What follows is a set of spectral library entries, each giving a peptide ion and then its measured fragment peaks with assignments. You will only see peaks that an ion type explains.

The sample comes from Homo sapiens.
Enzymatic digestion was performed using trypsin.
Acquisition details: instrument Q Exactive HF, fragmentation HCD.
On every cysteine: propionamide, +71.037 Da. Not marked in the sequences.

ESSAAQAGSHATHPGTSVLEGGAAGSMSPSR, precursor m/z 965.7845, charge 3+
  286.103 (11%) b3-H2O
  357.141 (19%) b4-H2O
  359.203 (10%) y3
  428.177 (16%) b5-H2O
  574.245 (10%) b6
  721.328 (36%) y7
  771.336 (10%) b9-H2O
  780.341 (12%) b17-H2O++
  789.343 (9%) b9
  792.367 (34%) y8
  821.892 (13%) y18-H2O++
  829.880 (30%) b18-H2O++
  830.900 (70%) y18++
  838.880 (17%) b18++
  863.405 (15%) y9
  886.421 (10%) b19-H2O++
  895.424 (24%) b19++
  899.423 (9%) y19++
  920.426 (32%) y10
  950.952 (12%) b20-H2O++
  951.440 (11%) b20-NH3++
  959.768 (21%) p-H2O+++
  959.943 (12%) b20++
  977.448 (100%) y11
  985.479 (12%) y21++
  1052.490 (10%) b23++
  1054.006 (12%) y22++
  1054.508 (17%) y22++ isotope
  1088.501 (12%) y23-H2O++
  1097.519 (9%) y23++
  1098.485 (17%) b12
  1106.489 (82%) y12
  1117.018 (10%) y24-H2O++
  1126.036 (36%) y24++
  1126.532 (54%) y24++ isotope
  1161.559 (49%) y25++
  1216.579 (16%) y26-H2O++
  1219.574 (80%) y13
  1235.538 (47%) b13
  1261.104 (19%) y27++
  1261.600 (31%) y27++ isotope
  1318.644 (15%) y14
  1405.681 (16%) y15
  1563.744 (10%) y17
  1660.797 (55%) y18
Conf.: very high, 99%

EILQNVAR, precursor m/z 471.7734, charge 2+
  72.081 (28%) immonium V
  84.045 (5%) immonium E-H2O
  86.097 (100%) immonium L/I
  87.056 (4%) immonium N
  101.071 (8%) immonium Q
  102.055 (6%) a1
  143.118 (13%) VA-CO internal
  171.113 (3%) VA internal
  175.119 (14%) y1
  215.139 (30%) a2
  225.124 (4%) b2-H2O
  242.150 (6%) LQ internal
  243.134 (7%) b2
  246.156 (5%) y2
  345.225 (4%) y3
  459.269 (19%) y4
  570.301 (8%) y5-NH3
  587.326 (21%) y5
  700.413 (24%) y6
Conf.: very high, 99%